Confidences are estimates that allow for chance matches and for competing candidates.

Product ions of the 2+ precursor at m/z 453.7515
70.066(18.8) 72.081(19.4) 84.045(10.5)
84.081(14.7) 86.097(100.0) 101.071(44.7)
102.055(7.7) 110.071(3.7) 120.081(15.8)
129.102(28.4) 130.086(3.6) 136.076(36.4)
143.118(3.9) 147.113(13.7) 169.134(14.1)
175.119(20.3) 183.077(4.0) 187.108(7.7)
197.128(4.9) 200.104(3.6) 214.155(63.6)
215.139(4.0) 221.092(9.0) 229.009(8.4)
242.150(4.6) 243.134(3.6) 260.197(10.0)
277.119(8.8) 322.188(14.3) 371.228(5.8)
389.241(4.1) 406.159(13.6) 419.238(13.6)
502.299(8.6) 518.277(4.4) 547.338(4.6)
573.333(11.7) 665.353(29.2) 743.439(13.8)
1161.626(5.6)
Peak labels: y1+ +R 175.119, y4+ +VLD 502.299, y5+ +A 573.333, y7+ +GL 743.439, b2+ +YG 221.092, GLA internal 242.150, immonium V 72.081, immonium L/I 86.097, immonium Y 136.076
Best candidate: YGLAVLDR
Match probability: 0.70
Alternative assignments: QIYQNLK (0.05)
Measured neutral mass: 905.488 Da

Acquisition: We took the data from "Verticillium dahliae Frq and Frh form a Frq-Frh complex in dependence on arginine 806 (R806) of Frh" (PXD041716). The specimen is from Verticillium dahliae JR2. Sample conditions: strain: JR2; material: mycelium; medium: simulated xylem medium; time: 2 days; extract: GFP pull-down eluate. The digest was prepared with trypsin. The measurements were made on Q Exactive HF. Peaks come from MaxQuant's processed lists, in which most multiply charged fragments are given as 1+.